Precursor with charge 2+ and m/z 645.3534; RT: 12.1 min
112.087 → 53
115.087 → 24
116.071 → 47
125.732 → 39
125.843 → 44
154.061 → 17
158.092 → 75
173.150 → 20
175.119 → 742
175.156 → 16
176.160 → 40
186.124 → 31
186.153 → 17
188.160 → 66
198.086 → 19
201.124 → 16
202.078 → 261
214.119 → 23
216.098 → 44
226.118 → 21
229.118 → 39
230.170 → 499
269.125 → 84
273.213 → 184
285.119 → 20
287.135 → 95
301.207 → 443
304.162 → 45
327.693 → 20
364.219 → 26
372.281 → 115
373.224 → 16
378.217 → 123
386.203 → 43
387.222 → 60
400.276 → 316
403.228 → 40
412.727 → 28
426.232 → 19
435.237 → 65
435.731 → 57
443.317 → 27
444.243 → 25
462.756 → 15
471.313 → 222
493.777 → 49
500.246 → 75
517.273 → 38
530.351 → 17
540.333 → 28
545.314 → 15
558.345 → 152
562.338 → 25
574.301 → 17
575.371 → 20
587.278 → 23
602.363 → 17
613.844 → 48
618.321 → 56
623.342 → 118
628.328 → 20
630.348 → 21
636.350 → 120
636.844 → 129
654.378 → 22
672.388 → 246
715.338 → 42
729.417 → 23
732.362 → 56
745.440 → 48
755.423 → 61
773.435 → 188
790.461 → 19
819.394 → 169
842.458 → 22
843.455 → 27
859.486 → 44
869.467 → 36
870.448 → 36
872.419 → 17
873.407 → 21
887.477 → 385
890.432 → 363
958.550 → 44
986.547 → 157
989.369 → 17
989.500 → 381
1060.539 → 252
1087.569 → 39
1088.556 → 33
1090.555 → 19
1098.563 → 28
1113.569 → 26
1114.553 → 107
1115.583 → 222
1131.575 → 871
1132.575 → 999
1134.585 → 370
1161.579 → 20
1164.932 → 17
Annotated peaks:
y1+ 175.119
whole tag 230.170
b1+ 301.207
b7+ 887.477
y9+ 989.500
y8+ 890.432
b2+ 400.276
b5+ 672.388
b3+ 471.313
b9+ 1115.583
b6+ 773.435
a1+ 273.213
y7+ 819.394
b8+ 986.547
b4+ 558.345
precursor-NH3++ 636.844
precursor-H2O++ 636.350
a2+ 372.281
y2-NH3+ 287.135
y1-NH3+ 158.092
y4-NH3+ 500.246
b6-H2O+ 755.423
y6+ 732.362
y5+ 618.321
immonium R-NH3 112.087
a6+ 745.440
y2+ 304.162
NT internal 216.098
a7+ 859.486
a8+ 958.550
y3-NH3+ 386.203
y6-NH3+ 715.338
y3+ 403.228
VE internal 229.118
y4+ 517.273
b7-H2O+ 869.467
b7-NH3+ 870.448
NV-CO internal 186.124
b4-H2O+ 540.333
b9-NH3+ 1098.563
a3+ 443.317
NV internal 214.119
b5-H2O+ 654.378
y8-NH3+ 873.407
NT-H2O internal 198.086
y8-H2O+ 872.419
a4+ 530.351
VE-CO internal 201.124
Top candidate: [TMT6plex]-AVASNTNVER
How sure: 99%
Other candidates: nothing close
Modified residues: a TMT 6/10/11-plex tag on the N-terminus
Molecular formula: C50[13C]4H93N16[15N]O19
Monoisotopic mass: 1288.6938 Da
Mass error: -1.2 ppm
Backbone bonds with an ion: 9 of 9
Protein: Outer membrane protein beta-barrel domain-containing protein (EU348_16210, A0A411DQN4)
Location: 121-130
Neutral mass: 1288.692 Da

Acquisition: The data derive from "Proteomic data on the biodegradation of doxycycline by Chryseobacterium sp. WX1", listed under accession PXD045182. The biological material was derived from Chryseobacterium sp. P567. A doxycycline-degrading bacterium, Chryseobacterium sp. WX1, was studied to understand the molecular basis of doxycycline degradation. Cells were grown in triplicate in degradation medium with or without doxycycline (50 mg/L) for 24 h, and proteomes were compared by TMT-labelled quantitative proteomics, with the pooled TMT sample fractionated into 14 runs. Protease: trypsin. Spectra were recorded on Orbitrap Exploris 480 using HCD fragmentation.